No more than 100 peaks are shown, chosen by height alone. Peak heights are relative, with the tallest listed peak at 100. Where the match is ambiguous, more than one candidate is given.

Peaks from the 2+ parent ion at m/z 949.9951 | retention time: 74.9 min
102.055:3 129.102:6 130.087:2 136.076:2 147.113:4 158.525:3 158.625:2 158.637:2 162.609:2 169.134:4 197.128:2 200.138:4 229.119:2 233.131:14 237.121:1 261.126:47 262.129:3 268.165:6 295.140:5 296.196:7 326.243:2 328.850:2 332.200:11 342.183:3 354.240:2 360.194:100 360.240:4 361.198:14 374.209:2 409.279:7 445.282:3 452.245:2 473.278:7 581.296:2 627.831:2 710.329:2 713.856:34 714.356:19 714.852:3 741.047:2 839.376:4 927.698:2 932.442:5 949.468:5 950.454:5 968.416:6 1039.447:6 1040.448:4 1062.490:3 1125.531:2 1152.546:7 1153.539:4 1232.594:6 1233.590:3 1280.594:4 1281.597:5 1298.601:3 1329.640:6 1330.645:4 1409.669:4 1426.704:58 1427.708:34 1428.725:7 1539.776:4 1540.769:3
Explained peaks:
102.055	E immonium
129.102	y1-H2O
130.087	y1-NH3
147.113	y1
197.128	b2-CH4SO
233.131	a2
261.126	b2
262.129	b2 13C
268.165	int(PGL)
296.196	b3-CH4SO
326.243	int(LVI)
332.200	a3
342.183	b3-H2O
360.194	b3
361.198	b3 13C
409.279	b4-CH4SO
445.282	a4
473.278	b4
713.856	y13(2+)
714.356	y13(2+) 13C
714.852	y13(2+) 13C2
1062.490	y9
1232.594	y11
1233.590	y11 13C
1329.640	y12
1330.645	y12 13C
1409.669	y13-NH3
1426.704	y13
1427.708	y13 13C
1539.776	y14
1540.769	y14 13C
Assignment: M[Oxidation]LVIPPGLSEEEEALQK
P(correct): 90%
Molecular formula: C83H139N19O29S
Monoisotopic mass: 1897.9707 Da
Error: +2.6 ppm
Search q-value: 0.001
Protein match: Negative elongation factor E (NELFE, P18615)
Species: Homo sapiens
Precursor neutral mass: 1897.976 Da

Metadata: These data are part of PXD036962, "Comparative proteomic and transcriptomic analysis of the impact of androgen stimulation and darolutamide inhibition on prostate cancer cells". Species of origin: Homo sapiens. The sample: strain: VCaP; material: prostate cancer cell line. Cleaved with trypsin. Mass spectrometer Q Exactive Plus, fragmentation HCD.